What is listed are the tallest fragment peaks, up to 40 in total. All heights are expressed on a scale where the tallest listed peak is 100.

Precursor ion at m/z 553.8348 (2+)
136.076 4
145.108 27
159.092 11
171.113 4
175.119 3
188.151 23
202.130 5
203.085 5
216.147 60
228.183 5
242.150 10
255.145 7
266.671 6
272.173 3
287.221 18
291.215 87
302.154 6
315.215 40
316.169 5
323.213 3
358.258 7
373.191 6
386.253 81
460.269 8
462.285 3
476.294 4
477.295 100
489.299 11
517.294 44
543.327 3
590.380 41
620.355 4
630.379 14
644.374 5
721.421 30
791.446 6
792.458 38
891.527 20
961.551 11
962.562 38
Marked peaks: y1 291.215, y2 477.295, y3 590.380, y4 721.421, y5 792.458, y6 891.527, b1 216.147, b2 315.215, b3 386.253, b4 517.294, b5 630.379, y2-NH3 460.269, a1 188.151, a2 287.221, a3 358.258, a4 489.299, int. VA 171.113, int. AM 203.085, int. VAM 302.154, int. AML 316.169, immonium W 159.092, whole tag 145.108
Best candidate: (itraq4)-AVAMLWK(itraq4)
Estimated confidence: 99%
Also possible: none
Theoretical neutral mass: 1105.6562 Da
Error: -1.0 ppm
Share of listed intensity explained: 84%
Backbone bonds with an ion: 6 of 6
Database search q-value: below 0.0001
From protein: Succinate dehydrogenase [ubiquinone] cytochrome b small subunit, mitochondrial (Sdhd, Q9CXV1)
Location: 152-158
Observed mass: 1105.655 Da

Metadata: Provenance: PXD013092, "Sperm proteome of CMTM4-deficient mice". The biological source of the sample is Mus musculus. Digested with trypsin. Instrument for these spectra: Q Exactive.